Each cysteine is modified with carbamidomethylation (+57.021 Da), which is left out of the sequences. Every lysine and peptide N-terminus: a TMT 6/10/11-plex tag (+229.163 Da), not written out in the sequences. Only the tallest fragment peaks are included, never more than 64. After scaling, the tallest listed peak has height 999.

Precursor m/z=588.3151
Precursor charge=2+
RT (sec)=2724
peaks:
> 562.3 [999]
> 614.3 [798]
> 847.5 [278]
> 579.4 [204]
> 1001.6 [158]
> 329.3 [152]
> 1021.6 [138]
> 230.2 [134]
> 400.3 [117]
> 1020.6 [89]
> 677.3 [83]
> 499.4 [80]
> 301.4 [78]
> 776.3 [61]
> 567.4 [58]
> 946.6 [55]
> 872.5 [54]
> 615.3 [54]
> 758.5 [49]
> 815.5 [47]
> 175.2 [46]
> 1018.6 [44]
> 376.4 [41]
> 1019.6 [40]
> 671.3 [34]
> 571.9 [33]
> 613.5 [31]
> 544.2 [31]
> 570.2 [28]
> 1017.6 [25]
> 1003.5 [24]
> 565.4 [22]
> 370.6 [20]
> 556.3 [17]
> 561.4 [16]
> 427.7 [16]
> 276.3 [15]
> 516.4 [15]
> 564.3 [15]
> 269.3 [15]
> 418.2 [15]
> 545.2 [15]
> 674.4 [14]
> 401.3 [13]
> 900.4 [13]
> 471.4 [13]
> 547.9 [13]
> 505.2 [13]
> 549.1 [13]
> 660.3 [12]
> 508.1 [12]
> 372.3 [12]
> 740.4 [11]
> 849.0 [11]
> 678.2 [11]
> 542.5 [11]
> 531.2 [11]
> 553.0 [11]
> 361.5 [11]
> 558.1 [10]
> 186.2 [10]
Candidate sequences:
  VAVDGSGGER - very strong
Chemical formula: C45[13C]4H83N14[15N]O18
Precursor error: +1.0 ppm
Source protein: Uncharacterized protein (PAPYR_440, A0ABQ8UXI1)
Taxon: Paratrimastix pyriformis
Interpreted peaks: y1 (175.2), a1 (301.4), b1 (329.3), b2 (400.3), b3 (499.4), y6 (562.3), prec-18^2+ (579.4), b4 (614.3), b4 M+1 (615.3), b5 (671.3), y7 (677.3), y7 M+1 (678.2), b6 (758.5), y8 (776.3), b7 (815.5), y9 (847.5), b8 (872.5), b9 (1001.6)

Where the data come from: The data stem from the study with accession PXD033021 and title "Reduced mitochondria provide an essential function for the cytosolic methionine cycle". Taxon: Paratrimastix pyriformis. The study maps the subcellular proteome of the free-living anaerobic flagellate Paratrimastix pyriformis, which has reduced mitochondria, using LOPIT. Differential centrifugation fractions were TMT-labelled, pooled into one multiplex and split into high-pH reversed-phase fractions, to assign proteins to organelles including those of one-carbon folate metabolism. Experimental condition: material: cells; tmt channels: differential centrifugation subcellular fractions (LOPIT). The digest was prepared with trypsin. The instrument in this experiment was Orbitrap Fusion; ions were fragmented by CID. The fragment scans are low resolution (about ±0.5 m/z).